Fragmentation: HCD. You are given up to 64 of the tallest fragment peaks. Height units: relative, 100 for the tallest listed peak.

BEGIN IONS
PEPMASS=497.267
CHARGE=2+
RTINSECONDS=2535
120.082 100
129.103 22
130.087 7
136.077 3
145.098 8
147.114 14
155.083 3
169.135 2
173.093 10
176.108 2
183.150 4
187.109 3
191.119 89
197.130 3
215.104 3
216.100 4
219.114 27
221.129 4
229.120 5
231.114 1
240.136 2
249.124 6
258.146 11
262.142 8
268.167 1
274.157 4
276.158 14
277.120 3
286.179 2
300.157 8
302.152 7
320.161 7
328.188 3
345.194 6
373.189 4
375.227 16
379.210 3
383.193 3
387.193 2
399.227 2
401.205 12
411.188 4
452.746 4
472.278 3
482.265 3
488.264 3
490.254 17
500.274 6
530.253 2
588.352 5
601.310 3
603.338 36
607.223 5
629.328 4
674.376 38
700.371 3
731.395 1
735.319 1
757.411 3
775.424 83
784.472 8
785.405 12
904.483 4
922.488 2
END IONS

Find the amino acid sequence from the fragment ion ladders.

At charge 2+, a precursor m/z of 497.267 gives a neutral mass of 992.519 Da.

Reading the y ions from the C-terminus, with water plus a proton (19.018) as the start:
y1 147.114: +128.096 = K
y2 276.158: +129.044 = E
y3 375.227: +99.069 = V
y4 490.254: +115.027 = D
y5 603.338: +113.084 = L/I
y6 674.376: +71.038 = A
y7 775.424: +101.048 = T
y8 922.488: +147.064 = F
Remaining mass between the last y ion and MH+: 71.04 = A

b ladder from the N-terminus, baseline proton = 1.007:
b2 219.114: +218.107 = a gap consistent with A + F
b3 320.161: +101.047 = T

Record: peptide AFTALDVEK, matched; mass 992.518 Da, calculated. Telling L from I takes more than these masses.

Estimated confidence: near certain, 99%
Fragment ions:
y1: 147.114
y2: 276.158
y3: 375.227
y4: 490.254
y5: 603.338
y6: 674.376
y7: 775.424
y8: 922.488
b2: 219.114
b3: 320.161
y1-H2O: 129.103
y1-NH3: 130.087
y2-H2O: 258.146
y7-H2O: 757.411
y7-H2O²⁺: 379.210
y8-H2O: 904.483
y8-H2O²⁺: 452.746
b3-H2O: 302.152
b4-H2O: 373.189
b7-H2O: 700.371
a2: 191.119
precursor-H2O²⁺: 488.264
TA-CO internal: 145.098
TA-H2O internal: 155.083
TA internal: 173.093
DV-CO internal: 187.109
DV internal: 215.104
FT-CO internal: 221.129
LD internal: 229.120
FT-H2O internal: 231.114
FT internal: 249.124
TAL-H2O internal: 268.167
TAL internal: 286.179
ALD internal: 300.157
LDV internal: 328.188
ALDV internal: 399.227
TALD internal: 401.205
F immonium: 120.082